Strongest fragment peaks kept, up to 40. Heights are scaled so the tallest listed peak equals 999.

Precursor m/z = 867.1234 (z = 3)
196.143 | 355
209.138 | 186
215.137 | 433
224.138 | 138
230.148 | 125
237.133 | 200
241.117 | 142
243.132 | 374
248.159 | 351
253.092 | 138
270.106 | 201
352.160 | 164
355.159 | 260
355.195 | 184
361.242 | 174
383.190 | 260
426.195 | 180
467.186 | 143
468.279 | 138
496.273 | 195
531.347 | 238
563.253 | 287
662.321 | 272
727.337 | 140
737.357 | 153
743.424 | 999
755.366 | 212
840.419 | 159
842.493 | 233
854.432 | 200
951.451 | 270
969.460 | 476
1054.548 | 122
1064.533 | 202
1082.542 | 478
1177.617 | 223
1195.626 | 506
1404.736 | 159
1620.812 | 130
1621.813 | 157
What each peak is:
248.159: y2+
361.242: y3+
531.347: y5+
743.424: y7+
842.493: y8+
1404.736: y13+
243.132: b2+
755.366: b6+
854.432: b7+
969.460: b8+
1082.542: b9+
1195.626: b10+
1620.812: b14+
230.148: y2-H2O+
737.357: b6-H2O+
951.451: b8-H2O+
1064.533: b9-H2O+
1177.617: b10-H2O+
215.137: a2+
1054.548: a9+
209.138: int. HV-CO
237.133: int. HV
241.117: int. PE[+14.0157]
253.092: int. DH
270.106: int. PDG
352.160: int. DHV
355.159: int. PE[+14.0157]N
383.190: int. PDGL
426.195: int. PE[+14.0157]NA
467.186: int. DHVD
496.273: int. PDGLL
563.253: int. PE[+14.0157]NAH
662.321: int. PE[+14.0157]NAHV
1621.813: b14+ isotope
Peptide: ELLFDHVDILPE[+14.0157]NAHVPDGLLTK
Match confidence: 0.85
Formula: C119H187N29O36; Calculated monoisotopic mass: 2598.3694 Da; Mass error: -8.1 ppm; Backbone bonds with an ion: 12 of 22; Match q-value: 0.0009; Protein: Glucosamine-6-phosphate deaminase (Fjoh_2381, A5FHB8); Residues whose order the peaks leave open: E1-L2, L3-H6, P11-A14, P17-D18, G19-L20, T22-K23

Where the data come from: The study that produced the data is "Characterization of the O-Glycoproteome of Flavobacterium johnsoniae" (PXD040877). In terms of species, the sample is from Flavobacterium johnsoniae UW101. Sample details: strain: UW101; material: soluble fraction; extract: SDS-PAGE gel bands, trypsin digest. Protease for the digest: trypsin. Acquisition was done on Orbitrap Fusion Lumos.